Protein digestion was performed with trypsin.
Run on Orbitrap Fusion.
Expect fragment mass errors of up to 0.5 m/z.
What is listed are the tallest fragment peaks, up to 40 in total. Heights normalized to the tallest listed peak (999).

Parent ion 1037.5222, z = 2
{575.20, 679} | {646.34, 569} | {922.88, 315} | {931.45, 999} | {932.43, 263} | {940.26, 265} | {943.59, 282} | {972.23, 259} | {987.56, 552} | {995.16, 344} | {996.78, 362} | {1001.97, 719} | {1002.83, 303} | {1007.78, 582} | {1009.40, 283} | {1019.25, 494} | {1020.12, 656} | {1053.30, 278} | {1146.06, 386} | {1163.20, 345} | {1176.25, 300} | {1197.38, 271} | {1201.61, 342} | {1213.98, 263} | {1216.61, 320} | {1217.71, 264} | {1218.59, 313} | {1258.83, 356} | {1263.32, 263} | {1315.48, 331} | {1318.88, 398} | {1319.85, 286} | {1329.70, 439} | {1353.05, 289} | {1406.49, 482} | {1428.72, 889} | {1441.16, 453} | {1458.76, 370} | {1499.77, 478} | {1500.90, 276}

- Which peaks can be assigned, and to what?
  - y5, 575.20
- y6 +A, 646.34
- y9 +EVL, 987.56
- y12 +WVG, 1329.70
- y13 +E, 1458.76
- b7, 931.45
- b10 +VGE, 1216.61
- b12 +VL, 1428.72
- b13 +A, 1499.77
- b7 M+1, 932.43
- b10 M+1, 1217.71
- b13 M+1, 1500.90

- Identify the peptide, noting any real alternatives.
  {"PLYEIEWVGEVLAPDSEK": "99%"}